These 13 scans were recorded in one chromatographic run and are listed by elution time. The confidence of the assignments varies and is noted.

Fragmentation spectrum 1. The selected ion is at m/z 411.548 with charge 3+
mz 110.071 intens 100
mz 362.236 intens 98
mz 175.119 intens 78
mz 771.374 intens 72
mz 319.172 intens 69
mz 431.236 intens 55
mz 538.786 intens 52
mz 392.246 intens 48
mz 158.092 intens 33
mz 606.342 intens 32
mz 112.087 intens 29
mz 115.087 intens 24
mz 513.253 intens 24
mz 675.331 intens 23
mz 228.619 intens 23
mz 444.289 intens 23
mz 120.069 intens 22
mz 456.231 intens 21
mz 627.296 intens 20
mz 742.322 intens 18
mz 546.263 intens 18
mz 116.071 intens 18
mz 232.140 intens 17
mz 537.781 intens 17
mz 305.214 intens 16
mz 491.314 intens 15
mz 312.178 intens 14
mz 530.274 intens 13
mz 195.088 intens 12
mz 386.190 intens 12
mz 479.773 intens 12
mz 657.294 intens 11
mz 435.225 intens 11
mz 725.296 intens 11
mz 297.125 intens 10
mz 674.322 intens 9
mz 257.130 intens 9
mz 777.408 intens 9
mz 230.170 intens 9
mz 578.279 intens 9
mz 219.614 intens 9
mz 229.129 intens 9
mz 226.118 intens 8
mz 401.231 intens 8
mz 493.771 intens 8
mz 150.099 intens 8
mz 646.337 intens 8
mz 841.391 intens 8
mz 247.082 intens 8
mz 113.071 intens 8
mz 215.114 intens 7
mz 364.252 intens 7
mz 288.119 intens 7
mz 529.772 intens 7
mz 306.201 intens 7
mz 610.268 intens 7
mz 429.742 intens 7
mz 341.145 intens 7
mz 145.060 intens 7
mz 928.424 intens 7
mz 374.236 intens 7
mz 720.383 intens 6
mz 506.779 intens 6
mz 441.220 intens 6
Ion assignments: 175.119 y1; 232.140 y2; 319.172 y3; 456.231 y4; 228.619 y4++; 513.253 y5; 257.130 y5++; 627.296 y6; 742.322 y7; 841.391 y8; 392.246 b1; 491.314 b2; 606.342 b3; 720.383 b4; 777.408 b5; 158.092 y1-NH3; 215.114 y2-NH3; 219.614 y4-H2O++; 610.268 y6-NH3; 725.296 y7-NH3; 364.252 a1; 145.060 SG internal; 195.088 GH internal; 110.071 imm H; 112.087 imm R-NH3; 305.214 tag ion
Putative IDs:
1. (tmtpro)-SVDNGHSGR (99%)
Elemental formula: C43[13C]7H82N16[15N]2O18; Share of listed intensity explained: 49%; Order taken from the database: none
Further peaks fit a co-eluting peptide: (tmtpro)-RPQDGQAR (3+, m/z 411.23): 431.236 y4; 546.263 y5; 674.322 y6; 771.374 y7

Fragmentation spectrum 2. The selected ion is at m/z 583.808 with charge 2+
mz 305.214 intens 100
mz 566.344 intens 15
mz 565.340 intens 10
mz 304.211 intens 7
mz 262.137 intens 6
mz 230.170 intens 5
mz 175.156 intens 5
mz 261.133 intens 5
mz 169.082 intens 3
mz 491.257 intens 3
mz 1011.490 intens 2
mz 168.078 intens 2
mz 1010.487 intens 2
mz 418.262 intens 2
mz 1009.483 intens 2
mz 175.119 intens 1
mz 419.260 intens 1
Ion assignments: 175.119 y1; 491.257 y5; 305.214 tag ion
Putative IDs:
1. (tmtpro)-AGAGDASGTR (60%)

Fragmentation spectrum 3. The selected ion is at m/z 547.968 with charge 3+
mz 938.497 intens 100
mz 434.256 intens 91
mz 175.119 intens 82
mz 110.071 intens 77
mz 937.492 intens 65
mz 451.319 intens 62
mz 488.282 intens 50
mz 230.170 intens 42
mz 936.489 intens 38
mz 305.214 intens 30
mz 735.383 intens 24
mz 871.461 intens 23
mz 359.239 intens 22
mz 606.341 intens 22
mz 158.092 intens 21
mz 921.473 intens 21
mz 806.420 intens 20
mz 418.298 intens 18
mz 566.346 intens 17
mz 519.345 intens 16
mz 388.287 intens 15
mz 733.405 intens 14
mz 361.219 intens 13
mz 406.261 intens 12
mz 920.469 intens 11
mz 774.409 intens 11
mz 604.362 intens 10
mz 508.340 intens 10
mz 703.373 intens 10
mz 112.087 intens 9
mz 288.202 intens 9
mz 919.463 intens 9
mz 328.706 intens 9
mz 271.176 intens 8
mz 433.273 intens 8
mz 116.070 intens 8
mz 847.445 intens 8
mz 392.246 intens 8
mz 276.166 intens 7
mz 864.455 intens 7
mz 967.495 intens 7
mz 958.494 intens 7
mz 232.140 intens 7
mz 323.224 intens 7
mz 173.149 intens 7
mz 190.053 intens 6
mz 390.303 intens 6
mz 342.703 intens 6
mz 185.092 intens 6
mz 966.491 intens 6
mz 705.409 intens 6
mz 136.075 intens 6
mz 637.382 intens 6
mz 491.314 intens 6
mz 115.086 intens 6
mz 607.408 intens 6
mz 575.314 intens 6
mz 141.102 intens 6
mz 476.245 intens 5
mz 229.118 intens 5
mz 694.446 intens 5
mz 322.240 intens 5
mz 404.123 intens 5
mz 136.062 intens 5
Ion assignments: 175.119 y1; 361.219 y3; 476.245 y4; 575.314 y5; 703.373 y6; 774.409 y7; 871.461 y8; 958.494 y9; 434.256 b1; 342.703 b3++; 158.092 y1-NH3; 406.261 a1; 519.345 a2; 110.071 imm H; 112.087 imm R-NH3; 305.214 tag ion
Putative IDs:
1. (tmtpro)-ELHSPAQVDVSR (99%)
Elemental formula: C64[13C]7H117N19[15N]2O23; Share of listed intensity explained: 35%; Order taken from the database: L2-H3, V10-S11
Further peaks fit a co-eluting peptide: (tmtpro)-SVDEALR (2+, m/z 547.31): 288.202 y2; 359.239 y3; 488.282 y4; 491.314 b2; 606.341 b3; 735.383 b4; 806.420 b5

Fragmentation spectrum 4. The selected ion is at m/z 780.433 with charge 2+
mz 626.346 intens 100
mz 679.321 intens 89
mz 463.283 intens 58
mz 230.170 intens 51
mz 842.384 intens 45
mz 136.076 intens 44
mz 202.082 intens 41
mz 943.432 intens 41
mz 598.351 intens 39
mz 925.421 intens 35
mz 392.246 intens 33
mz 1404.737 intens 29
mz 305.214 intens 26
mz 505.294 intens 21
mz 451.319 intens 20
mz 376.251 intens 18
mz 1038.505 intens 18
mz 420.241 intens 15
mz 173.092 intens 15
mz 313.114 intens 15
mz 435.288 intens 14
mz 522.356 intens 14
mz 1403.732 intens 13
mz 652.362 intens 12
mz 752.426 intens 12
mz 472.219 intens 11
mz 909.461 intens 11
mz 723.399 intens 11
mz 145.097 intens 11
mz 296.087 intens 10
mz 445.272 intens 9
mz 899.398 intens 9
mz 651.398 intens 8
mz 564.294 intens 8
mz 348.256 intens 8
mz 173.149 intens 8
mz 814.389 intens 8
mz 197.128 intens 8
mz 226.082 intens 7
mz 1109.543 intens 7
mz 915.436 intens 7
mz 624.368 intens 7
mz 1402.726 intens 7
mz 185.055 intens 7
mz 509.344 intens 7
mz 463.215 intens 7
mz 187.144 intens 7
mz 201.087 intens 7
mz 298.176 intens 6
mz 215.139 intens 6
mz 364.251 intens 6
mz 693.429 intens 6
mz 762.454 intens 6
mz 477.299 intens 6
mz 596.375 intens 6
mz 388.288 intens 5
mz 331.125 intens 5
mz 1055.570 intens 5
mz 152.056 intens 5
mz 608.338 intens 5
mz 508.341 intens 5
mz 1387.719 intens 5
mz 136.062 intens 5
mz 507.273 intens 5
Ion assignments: 451.319 y1; 522.356 y2; 651.398 y3; 1055.570 y6; 376.251 b1; 505.294 b2; 652.362 b3; 909.461 b5; 1038.505 b6; 1109.543 b7; 348.256 a1; 477.299 a2; 624.368 a3; 305.214 tag ion
Putative IDs:
1. (tmtpro)-AEFQEEAK(tmtpro) (90%)
Elemental formula: C57[13C]14H112N12[15N]4O22; Share of listed intensity explained: 17%; Order taken from the database: Q4-E5

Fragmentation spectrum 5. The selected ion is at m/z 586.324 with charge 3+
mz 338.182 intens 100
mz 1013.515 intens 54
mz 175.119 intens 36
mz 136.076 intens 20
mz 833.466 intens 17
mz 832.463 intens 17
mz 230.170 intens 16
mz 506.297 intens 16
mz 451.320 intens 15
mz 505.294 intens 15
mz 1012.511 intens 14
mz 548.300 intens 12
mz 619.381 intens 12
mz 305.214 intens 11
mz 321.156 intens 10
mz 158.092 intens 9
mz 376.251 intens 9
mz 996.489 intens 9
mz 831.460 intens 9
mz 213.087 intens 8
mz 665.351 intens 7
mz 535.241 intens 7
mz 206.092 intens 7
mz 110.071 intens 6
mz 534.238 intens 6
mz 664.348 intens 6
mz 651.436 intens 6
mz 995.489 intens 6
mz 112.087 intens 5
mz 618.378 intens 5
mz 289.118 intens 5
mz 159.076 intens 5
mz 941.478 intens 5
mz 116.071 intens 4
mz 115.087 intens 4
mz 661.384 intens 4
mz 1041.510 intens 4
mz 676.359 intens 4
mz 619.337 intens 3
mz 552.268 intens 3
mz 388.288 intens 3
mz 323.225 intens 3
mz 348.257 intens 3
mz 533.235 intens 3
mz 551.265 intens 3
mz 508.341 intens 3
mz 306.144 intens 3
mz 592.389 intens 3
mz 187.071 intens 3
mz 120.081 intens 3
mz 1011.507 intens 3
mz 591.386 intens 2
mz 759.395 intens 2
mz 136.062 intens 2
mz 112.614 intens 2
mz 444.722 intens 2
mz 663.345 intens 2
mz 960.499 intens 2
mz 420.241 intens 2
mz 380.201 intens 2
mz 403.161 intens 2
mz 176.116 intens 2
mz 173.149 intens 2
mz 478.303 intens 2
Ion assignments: 451.320 y1; 651.436 y3; 420.241 b1; 548.300 b3; 619.337 b4; 676.359 b5; 759.395 b6-H2O; 305.214 tag ion
Putative IDs:
1. (tmtpro)-DAGAGTEAESLK(tmtpro) (90%)
Elemental formula: C62[13C]14H127N15[15N]4O27; Share of listed intensity explained: 10%; Order taken from the database: A2-G3, T6-E9, S10-L11

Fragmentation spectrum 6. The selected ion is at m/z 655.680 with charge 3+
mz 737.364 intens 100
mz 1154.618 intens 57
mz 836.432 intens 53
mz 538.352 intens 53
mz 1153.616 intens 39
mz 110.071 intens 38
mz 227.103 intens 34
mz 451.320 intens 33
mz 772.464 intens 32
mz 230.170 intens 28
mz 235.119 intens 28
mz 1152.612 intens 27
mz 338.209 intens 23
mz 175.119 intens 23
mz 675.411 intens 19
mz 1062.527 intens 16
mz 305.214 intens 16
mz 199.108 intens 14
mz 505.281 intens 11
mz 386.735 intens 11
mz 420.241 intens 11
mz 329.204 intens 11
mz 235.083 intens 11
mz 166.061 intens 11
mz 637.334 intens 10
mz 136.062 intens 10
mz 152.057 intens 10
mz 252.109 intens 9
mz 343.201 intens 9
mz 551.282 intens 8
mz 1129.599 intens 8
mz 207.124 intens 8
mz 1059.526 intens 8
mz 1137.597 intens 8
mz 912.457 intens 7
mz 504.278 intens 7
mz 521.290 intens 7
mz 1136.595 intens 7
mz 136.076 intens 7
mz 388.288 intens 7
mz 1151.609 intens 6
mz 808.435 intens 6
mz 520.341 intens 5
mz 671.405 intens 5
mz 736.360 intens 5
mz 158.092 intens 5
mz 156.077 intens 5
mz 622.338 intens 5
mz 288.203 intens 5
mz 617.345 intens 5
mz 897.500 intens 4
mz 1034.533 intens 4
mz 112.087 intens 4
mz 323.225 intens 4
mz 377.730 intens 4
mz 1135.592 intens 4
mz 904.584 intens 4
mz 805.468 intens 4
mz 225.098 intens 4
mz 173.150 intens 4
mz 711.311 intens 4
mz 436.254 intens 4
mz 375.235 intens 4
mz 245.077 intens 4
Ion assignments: 451.320 y1; 538.352 y2; 675.411 y3; 338.209 y3++; 772.464 y4; 386.735 y4++; 1129.599 y7; 420.241 b1; 521.290 b2; 622.338 b3; 737.364 b4; 836.432 b5; 1062.527 b7; 520.341 y2-H2O; 329.204 y3-H2O++; 377.730 y4-H2O++; 808.435 a5; 1034.533 a7; 199.108 PE-CO internal; 207.124 PH-CO internal; 225.098 HS internal; 227.103 PE internal; 235.119 PH internal; 110.071 imm H; 305.214 tag ion
Putative IDs:
1. (tmtpro)-DTTDVPEMPHSK(tmtpro) (99%)
Elemental formula: C72[13C]14H139N17[15N]4O28S; Share of listed intensity explained: 58%; Order taken from the database: P6-E7

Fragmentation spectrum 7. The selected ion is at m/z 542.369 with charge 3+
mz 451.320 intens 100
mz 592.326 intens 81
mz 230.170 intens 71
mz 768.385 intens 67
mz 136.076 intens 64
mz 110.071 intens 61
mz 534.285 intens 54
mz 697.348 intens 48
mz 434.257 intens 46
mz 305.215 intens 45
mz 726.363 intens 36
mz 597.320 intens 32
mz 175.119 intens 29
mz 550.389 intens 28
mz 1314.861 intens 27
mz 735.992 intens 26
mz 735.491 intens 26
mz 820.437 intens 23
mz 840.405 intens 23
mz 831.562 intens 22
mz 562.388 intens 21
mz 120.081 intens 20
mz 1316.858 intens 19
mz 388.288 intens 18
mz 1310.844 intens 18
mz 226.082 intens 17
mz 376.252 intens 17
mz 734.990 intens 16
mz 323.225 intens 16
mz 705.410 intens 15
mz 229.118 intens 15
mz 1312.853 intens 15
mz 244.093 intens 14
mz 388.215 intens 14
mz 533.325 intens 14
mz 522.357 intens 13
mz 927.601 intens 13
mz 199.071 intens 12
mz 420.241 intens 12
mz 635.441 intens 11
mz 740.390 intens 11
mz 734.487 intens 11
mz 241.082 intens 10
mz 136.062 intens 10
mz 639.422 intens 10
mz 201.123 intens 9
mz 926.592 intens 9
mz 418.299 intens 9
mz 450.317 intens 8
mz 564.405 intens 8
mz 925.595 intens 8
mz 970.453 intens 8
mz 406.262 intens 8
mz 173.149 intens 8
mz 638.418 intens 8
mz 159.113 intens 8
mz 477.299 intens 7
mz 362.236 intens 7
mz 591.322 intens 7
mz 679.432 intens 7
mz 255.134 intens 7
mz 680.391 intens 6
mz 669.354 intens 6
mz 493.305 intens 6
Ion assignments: 451.320 y1; 522.357 y2; 635.441 y3; 831.562 y5; 362.236 b1; 305.215 tag ion
Putative IDs:
1. (tmtpro)-GK(tmtpro)PVLAK(tmtpro) (90%)
Elemental formula: C57[13C]21H136N12[15N]6O17; Share of listed intensity explained: 14%; Order taken from the database: P3-V4

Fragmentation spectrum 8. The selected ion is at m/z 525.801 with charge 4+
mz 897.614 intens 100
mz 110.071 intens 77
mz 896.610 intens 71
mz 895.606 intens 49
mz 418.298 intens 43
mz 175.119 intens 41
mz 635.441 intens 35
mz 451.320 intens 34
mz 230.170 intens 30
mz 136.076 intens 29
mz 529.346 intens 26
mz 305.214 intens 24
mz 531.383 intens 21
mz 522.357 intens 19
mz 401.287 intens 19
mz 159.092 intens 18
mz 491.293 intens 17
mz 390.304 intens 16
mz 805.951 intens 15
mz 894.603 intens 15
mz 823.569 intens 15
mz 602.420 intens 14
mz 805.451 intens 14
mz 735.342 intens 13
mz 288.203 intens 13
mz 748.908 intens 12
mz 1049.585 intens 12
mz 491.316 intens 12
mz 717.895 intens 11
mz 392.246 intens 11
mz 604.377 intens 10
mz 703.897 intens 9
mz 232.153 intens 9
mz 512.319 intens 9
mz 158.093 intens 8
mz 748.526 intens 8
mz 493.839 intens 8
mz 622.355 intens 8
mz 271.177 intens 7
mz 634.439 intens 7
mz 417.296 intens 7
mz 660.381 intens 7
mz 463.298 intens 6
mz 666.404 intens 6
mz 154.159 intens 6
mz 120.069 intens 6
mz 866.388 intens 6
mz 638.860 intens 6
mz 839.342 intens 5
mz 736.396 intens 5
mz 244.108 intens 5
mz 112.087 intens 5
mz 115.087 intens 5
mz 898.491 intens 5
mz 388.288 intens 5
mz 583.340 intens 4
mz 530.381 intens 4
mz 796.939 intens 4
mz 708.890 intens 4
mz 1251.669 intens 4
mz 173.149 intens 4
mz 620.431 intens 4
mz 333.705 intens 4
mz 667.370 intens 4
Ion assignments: 175.119 y1; 288.203 y2; 401.287 y3; 529.346 y4; 666.404 y5; 333.705 y5++; 1049.585 y9; 667.370 y11++; 748.908 y12++; 805.451 y13++; 491.293 b1; 604.377 b2; 638.860 b7++; 717.895 b9++; 158.093 y1-NH3; 271.177 y2-NH3; 512.319 y4-NH3; 796.939 y13-NH3++; 708.890 b9-H2O++; 463.298 a1; 110.071 imm H; 112.087 imm R-NH3; 136.076 imm Y; 159.092 imm W; 305.214 tag ion; 805.951 y13++ M+1
Putative IDs:
1. (tmtpro)-WLYQRPQASHQLLR (99%)
Elemental formula: C90[13C]7H151N27[15N]2O23; Share of listed intensity explained: 39%; Order taken from the database: Q4-R5, P6-Q7, A8-S9

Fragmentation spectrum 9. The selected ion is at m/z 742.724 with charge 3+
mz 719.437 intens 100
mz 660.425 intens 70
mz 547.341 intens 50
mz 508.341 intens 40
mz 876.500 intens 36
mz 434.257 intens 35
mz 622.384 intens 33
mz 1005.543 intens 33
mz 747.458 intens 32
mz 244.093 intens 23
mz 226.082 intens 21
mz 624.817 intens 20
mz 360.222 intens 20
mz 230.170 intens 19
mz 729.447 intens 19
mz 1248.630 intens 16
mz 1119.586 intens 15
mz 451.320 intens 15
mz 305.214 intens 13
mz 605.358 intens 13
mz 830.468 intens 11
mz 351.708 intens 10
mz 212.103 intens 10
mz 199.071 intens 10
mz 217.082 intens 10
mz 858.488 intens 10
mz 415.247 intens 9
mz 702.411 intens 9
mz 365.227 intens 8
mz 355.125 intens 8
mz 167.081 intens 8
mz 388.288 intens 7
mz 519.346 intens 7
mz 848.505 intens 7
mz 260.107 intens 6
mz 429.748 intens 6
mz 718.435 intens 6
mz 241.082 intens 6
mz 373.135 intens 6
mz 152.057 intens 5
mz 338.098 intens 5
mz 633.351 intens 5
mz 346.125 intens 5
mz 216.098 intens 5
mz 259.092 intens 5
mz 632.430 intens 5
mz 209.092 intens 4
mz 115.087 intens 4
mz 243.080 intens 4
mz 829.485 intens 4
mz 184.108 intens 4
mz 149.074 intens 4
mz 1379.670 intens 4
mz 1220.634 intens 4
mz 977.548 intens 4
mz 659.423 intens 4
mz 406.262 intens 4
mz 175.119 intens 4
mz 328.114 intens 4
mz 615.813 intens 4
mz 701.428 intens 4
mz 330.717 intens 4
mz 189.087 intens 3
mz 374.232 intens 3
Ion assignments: 451.320 y1; 508.341 y2; 622.384 y3; 719.437 y4; 360.222 y4++; 434.257 b1; 547.341 b2; 660.425 b3; 747.458 b4; 876.500 b5; 1005.543 b6; 1119.586 b7; 1248.630 b8; 1379.670 b9; 605.358 y3-NH3; 701.428 y4-H2O; 702.411 y4-NH3; 351.708 y4-NH3++; 830.468 y5-NH3; 729.447 b4-H2O; 858.488 b5-H2O; 406.262 a1; 519.346 a2; 632.430 a3; 848.505 a5; 977.548 a6; 1220.634 a8; 184.108 PN-CO internal; 189.087 SE-CO internal; 199.071 SE-H2O internal; 212.103 PN internal; 216.098 EN-CO internal; 217.082 SE internal; 226.082 EN-H2O internal; 241.082 EE-H2O internal; 244.093 EN internal; 259.092 EE internal; 260.107 MQ internal; 328.114 SEE-H2O internal; 346.125 SEE internal; 355.125 EEN-H2O internal; 373.135 EEN internal; 305.214 tag ion
Putative IDs:
1. (tmtpro)-EILSEENEMQPNGK(tmtpro) (99%)
Elemental formula: C82[13C]14H158N20[15N]4O33S; Share of listed intensity explained: 84%; Order taken from the database: none

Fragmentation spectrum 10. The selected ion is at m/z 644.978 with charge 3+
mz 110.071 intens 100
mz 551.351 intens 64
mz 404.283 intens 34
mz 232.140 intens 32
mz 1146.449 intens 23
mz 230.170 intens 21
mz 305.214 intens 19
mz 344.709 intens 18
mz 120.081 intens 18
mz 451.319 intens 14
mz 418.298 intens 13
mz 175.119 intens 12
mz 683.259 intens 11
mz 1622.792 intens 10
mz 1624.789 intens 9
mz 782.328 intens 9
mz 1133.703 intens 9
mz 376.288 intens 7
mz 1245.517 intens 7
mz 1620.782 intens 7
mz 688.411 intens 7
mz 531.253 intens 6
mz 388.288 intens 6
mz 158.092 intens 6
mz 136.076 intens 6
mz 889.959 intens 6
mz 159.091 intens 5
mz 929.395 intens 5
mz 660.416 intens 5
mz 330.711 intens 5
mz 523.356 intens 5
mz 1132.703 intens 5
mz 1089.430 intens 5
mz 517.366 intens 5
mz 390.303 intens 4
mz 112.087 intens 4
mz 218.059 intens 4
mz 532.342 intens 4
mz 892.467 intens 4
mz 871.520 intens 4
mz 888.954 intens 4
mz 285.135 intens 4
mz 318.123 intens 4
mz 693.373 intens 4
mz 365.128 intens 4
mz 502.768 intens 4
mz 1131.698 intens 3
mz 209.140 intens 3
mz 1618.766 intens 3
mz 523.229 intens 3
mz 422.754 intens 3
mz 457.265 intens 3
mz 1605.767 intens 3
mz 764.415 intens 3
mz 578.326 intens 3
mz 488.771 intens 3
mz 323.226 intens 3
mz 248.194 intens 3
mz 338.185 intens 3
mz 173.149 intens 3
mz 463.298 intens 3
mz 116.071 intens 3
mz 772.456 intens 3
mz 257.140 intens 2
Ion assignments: 175.119 y1; 523.229 y4; 683.259 y5; 782.328 y6; 929.395 y7; 1089.430 y8; 1146.449 y9; 1245.517 y10; 404.283 b1; 551.351 b2; 688.411 b3; 344.709 b3++; 422.754 b5++; 502.768 b6++; 158.092 y1-NH3; 318.123 y2-NH3; 376.288 a1; 523.356 a2; 660.416 a3; 218.059 GC(cam) internal; 257.140 FH-CO internal; 285.135 FH internal; 365.128 GC(cam)F internal; 110.071 imm H; 112.087 imm R-NH3; 120.081 imm F; 305.214 tag ion
Putative IDs:
1. (tmtpro)-VFHVGC(cam)FVC(cam)STC(cam)R (99%)
Elemental formula: C77[13C]7H130N22[15N]2O22S3; Share of listed intensity explained: 63%; Order taken from the database: S10-C12

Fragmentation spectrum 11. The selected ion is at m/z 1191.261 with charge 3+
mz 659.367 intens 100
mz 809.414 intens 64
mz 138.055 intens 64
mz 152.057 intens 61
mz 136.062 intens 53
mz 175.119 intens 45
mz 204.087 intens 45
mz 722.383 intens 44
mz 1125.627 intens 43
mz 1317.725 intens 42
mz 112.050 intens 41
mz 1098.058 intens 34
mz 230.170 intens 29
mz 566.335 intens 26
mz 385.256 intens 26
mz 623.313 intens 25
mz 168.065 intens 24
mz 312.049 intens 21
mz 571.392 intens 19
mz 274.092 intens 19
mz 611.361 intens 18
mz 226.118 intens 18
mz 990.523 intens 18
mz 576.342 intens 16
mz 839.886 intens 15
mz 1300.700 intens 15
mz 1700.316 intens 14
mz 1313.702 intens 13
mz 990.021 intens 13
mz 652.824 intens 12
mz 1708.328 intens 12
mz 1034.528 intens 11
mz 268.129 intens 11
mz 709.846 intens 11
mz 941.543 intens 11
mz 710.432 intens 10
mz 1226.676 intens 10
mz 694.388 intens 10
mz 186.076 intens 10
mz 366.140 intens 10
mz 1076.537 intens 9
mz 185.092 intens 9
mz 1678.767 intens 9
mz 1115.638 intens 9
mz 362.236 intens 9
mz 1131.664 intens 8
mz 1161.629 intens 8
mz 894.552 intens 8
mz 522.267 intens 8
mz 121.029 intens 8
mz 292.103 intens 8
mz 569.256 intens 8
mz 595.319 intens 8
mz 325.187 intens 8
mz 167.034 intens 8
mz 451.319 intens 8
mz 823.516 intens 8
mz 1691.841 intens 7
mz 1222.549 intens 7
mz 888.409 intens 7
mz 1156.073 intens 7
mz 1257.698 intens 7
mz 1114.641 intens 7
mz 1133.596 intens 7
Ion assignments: 175.119 y1; 385.256 y3; 1131.664 y10; 566.335 y10++; 1317.725 y12; 659.367 y12++; 990.021 y18++; 1098.058 y20++; 362.236 b1; 522.267 b2; 623.313 b3; 722.383 b4; 809.414 b5; 1034.528 b7; 1133.596 b8; 611.361 y5-NH3; 710.432 y6-NH3; 823.516 y7-NH3; 894.552 y8-NH3; 1114.641 y10-NH3; 1300.700 y12-NH3; 595.319 a3; 694.388 a4; 185.092 SP internal; 226.118 PQ internal; 325.187 PQV internal; 569.256 PQVED internal; 990.523 y18++ M+1; 1115.638 y10-NH3 M+1
Putative IDs:
1. (tmtpro)-GC(cam)TVSPQVEDSEGTIQFDGEGYALVSRPIR (90%)
Elemental formula: C147[13C]7H244N40[15N]2O53S; Share of listed intensity explained: 48%; Order taken from the database: P6-Q7, E9-D10, S11-E12, G13-D18, G19-E20, G21-R27, P28-I29

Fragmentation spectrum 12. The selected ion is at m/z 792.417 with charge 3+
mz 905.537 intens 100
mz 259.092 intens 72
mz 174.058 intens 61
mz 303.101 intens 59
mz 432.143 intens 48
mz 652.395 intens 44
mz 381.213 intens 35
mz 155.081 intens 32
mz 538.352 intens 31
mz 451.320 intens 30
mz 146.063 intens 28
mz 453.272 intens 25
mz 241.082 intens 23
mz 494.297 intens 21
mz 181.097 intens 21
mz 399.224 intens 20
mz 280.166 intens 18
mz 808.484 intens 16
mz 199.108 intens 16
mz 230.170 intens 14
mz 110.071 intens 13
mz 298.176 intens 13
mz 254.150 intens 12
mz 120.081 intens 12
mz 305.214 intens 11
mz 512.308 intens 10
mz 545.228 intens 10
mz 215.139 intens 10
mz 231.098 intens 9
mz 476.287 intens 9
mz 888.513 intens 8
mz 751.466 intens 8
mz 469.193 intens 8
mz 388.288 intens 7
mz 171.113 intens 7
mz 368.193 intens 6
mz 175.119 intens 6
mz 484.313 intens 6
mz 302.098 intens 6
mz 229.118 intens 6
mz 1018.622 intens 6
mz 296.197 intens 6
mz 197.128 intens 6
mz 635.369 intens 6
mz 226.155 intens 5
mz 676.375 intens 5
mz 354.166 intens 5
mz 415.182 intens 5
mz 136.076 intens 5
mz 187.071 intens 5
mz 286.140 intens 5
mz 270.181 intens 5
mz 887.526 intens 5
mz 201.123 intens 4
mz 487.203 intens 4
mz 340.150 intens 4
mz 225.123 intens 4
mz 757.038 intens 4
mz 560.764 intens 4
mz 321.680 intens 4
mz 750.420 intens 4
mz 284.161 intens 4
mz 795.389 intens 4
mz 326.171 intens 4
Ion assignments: 451.320 y1; 538.352 y2; 652.395 y3; 751.466 y4; 808.484 y5; 905.537 y6; 453.272 y6++; 1018.622 y7; 174.058 b1; 303.101 b2; 432.143 b3; 545.228 b4; 635.369 y3-NH3; 887.526 y6-H2O; 888.513 y6-NH3; 146.063 a1; 155.081 PG internal; 171.113 PT-CO internal; 181.097 PT-H2O internal; 187.071 GE internal; 197.128 TL-H2O internal; 199.108 PT internal; 201.123 TV internal; 215.139 TL internal; 229.118 LD internal; 231.098 EE-CO internal; 241.082 EE-H2O internal; 254.150 PGV internal; 259.092 EE internal; 280.166 PTV-H2O internal; 286.140 LDG internal; 298.176 PTV internal; 302.098 DGE internal; 368.193 PGVN internal; 399.224 PTVT internal; 415.182 ELDG internal; 487.203 EELD internal; 512.308 PTVTL internal; 305.214 tag ion
Putative IDs:
1. (ac)-MEELDGEPTVTLIPGVNSK(tmtpro) (99%)
Elemental formula: C97[13C]7H172N22[15N]2O36S; Share of listed intensity explained: 80%; Order taken from the database: D5-L12

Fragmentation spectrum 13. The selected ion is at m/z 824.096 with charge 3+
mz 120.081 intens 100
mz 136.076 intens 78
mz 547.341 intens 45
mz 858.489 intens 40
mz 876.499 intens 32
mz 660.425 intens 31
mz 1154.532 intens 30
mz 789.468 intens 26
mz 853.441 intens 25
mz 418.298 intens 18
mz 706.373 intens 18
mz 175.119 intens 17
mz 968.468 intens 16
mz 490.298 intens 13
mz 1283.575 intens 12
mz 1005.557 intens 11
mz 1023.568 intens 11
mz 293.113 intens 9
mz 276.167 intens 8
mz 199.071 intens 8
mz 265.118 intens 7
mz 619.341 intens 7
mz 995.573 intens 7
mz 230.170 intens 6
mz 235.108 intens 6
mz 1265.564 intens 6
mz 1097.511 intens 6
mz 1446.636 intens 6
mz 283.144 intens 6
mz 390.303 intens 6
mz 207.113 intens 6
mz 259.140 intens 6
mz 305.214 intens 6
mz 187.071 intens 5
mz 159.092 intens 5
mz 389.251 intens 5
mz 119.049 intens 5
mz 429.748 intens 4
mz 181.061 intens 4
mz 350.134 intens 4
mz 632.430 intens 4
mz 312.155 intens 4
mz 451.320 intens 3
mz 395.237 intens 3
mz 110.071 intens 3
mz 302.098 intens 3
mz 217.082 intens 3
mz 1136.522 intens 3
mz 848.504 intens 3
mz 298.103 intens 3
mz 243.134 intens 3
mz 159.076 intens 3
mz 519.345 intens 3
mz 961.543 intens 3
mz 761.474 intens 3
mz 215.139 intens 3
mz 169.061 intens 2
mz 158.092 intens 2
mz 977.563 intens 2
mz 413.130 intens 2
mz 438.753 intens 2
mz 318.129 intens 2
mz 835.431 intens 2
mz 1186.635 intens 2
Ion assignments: 175.119 y1; 961.543 b6; 158.092 y1-NH3; 120.081 imm F; 159.092 imm W; 305.214 tag ion
Putative IDs:
1. (tmtpro)-AWITNAWEASAAVVFASTDR (60%)
2. (tmtpro)-ELLEGLDYSVDVEENLTAR via the M+1 peak (5%)
Further peaks fit a co-eluting peptide: (tmtpro)-IEIESFYEGEDFSETLTR (3+, m/z 823.74): 276.167 y2; 389.251 y3; 490.298 y4; 547.341 b2; 619.341 y5; 660.425 b3; 706.373 y6; 789.468 b4; 853.441 y7; 876.499 b5; 968.468 y8; 1023.568 b6; 1097.511 y9; 1154.532 y10; 1186.635 b7; 1283.575 y11; 1446.636 y12

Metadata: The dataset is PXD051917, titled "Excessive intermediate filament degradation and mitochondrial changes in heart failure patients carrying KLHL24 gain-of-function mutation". Material from Homo sapiens was analysed. Proteolysis: trypsin. Peptides were fragmented with HCD and the spectra were recorded on Orbitrap Exploris 480.